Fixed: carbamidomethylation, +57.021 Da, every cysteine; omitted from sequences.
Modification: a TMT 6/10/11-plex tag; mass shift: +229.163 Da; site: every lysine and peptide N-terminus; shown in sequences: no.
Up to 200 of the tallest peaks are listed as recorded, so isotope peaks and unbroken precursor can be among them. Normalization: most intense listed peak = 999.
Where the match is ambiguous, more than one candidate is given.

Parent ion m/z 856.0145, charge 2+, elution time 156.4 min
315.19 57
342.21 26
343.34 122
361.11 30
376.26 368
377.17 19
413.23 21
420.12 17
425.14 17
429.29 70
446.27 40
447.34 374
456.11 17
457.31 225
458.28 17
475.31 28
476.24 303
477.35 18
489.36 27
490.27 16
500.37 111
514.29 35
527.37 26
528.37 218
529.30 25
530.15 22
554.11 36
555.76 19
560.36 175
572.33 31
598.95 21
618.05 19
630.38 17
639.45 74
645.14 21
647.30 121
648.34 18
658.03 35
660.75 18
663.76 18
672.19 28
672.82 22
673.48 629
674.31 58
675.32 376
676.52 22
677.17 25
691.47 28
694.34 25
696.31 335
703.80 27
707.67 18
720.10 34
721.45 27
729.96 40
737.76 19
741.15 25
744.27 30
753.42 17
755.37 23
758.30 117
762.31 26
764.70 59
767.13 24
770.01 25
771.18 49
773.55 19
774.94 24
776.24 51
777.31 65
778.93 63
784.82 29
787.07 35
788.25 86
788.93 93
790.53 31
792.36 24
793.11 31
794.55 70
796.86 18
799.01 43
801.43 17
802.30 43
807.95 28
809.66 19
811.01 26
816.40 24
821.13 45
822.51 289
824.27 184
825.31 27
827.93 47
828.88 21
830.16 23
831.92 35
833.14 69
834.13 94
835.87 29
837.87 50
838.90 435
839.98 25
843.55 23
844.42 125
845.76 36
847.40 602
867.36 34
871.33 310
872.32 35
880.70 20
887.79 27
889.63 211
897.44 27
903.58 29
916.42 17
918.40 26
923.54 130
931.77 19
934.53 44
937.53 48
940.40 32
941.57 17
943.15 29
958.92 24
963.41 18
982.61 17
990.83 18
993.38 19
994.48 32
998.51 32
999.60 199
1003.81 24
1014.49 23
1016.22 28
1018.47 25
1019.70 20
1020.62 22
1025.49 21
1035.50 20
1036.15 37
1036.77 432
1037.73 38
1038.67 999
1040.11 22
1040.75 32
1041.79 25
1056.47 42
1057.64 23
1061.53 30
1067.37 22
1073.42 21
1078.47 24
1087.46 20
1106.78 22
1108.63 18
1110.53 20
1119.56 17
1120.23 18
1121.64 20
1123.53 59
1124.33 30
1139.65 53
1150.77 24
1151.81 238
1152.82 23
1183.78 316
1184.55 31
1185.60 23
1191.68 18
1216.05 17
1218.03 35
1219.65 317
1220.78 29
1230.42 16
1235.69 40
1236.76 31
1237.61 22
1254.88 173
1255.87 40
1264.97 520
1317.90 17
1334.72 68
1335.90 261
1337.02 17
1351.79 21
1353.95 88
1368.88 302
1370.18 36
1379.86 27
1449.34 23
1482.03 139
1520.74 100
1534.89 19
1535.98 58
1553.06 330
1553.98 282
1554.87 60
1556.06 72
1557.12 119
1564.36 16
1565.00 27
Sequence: LNAFFTDLIAK (prob. 99%)
Modifications: only the fixed ones
Chemical formula: C76[13C]8H133N15[15N]2O20
Theoretical neutral mass: 1710.0122 Da
Matched intensity: 48%
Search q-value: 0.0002
Protein: DNA double-strand break repair Rad50 ATPase (PAPYR_5885, A0ABQ8UKV2)
Location: 2453-2463
Protein's organism: Paratrimastix pyriformis
Measured neutral mass: 1710.014 Da
Residues the ladder does not order: none
Marked peaks:
- 343.34: b1
- 376.26: y1
- 377.17: y1 M+1
- 447.34: y2
- 457.31: b2
- 458.28: b2 M+1
- 500.37: a3
- 528.37: b3
- 529.30: b3 M+1
- 560.36: y3
- 647.30: a4
- 673.48: y4
- 674.31: y4 M+1
- 675.32: b4
- 822.51: b5
- 847.40: p-H2O(2+)
- 889.63: y6
- 923.54: b6
- 1020.62: b7-H2O
- 1036.77: y7
- 1037.73: y7 M+1
- 1038.67: b7
- 1151.81: b8
- 1152.82: b8 M+1
- 1183.78: y8
- 1254.88: y9
- 1255.87: y9 M+1
- 1264.97: b9
- 1335.90: b10
- 1337.02: b10 M+1
- 1368.88: y10

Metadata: The analysed material came from Paratrimastix pyriformis. Recorded for this sample: material: cells; tmt channels: differential centrifugation subcellular fractions (LOPIT). Digestion was done with trypsin. Tandem mass spectra were obtained on Orbitrap Fusion by means of CID fragmentation. Fragment m/z values are accurate only to about 0.5.